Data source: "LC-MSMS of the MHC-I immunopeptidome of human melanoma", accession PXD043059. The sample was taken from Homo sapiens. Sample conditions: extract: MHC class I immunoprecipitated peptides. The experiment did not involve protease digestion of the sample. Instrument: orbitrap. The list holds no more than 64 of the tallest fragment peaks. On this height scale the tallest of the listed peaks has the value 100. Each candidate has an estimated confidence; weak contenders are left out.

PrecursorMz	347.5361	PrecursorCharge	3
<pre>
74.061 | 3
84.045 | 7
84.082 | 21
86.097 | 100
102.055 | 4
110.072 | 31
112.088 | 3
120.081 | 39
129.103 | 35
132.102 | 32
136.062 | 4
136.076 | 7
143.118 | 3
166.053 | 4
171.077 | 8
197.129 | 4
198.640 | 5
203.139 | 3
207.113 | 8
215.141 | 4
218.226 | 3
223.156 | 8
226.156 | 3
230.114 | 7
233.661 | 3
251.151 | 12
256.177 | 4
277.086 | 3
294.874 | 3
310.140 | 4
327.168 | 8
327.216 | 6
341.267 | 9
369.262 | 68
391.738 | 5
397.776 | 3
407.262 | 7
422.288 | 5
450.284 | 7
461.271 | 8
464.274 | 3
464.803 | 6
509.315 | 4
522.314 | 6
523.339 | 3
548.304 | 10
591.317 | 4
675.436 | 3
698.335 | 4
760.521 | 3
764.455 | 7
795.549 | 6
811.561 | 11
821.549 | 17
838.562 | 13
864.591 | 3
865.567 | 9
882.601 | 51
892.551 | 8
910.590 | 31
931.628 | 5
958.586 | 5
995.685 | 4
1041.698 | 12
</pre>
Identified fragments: y1 166.05, y5 591.32, b2 251.15, b4 450.28, b6 675.44, y1-CH4SO 102.06, a2 223.16, a4 422.29, immonium K-NH3 84.08, immonium L/I 86.10, immonium H 110.07
Sequences that fit:
  HLKAPKISM[+15.9949] [very likely]
Error: +1.6 ppm | Share of listed intensity explained: 27% | Bonds covered: 4 of 8 | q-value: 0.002 | From protein: Neuroblast differentiation-associated protein AHNAK (AHNAK, Q09666) | Protein's organism: Homo sapiens | Neutral mass: 1039.586 Da | Residues whose order the peaks leave open: H1-L2, K3-A4, P5-K6, I7-S8